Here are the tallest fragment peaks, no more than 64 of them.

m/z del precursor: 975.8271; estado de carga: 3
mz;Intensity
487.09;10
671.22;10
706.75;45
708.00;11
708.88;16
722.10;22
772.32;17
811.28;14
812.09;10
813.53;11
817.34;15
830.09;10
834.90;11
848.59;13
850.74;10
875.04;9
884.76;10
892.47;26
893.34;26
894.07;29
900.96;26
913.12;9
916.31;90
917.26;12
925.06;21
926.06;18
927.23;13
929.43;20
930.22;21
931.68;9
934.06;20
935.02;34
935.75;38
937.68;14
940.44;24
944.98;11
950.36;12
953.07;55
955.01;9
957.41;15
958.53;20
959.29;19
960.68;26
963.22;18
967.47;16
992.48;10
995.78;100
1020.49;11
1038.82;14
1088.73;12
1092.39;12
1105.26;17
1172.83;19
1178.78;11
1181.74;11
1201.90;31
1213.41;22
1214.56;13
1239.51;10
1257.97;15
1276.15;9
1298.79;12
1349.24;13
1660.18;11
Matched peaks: {"y19^2": 963.22, "b6": 487.09, "b9": 772.32, "b11": 930.22, "b14": 1213.41, "b16^2": 671.22, "b17^2": 706.75, "b19^2": 813.53, "b27-H2O^2": 1201.90, "b28-H2O^2": 1257.97, "b14 13C": 1214.56}
Likeliest peptide: SAGIASDVAASALVGAANVFGTMIASSLMDK - 0.60

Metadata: The digesting enzyme was trypsin. For these spectra the fragmentation method was CID. Expect fragment mass errors of up to 0.5 m/z.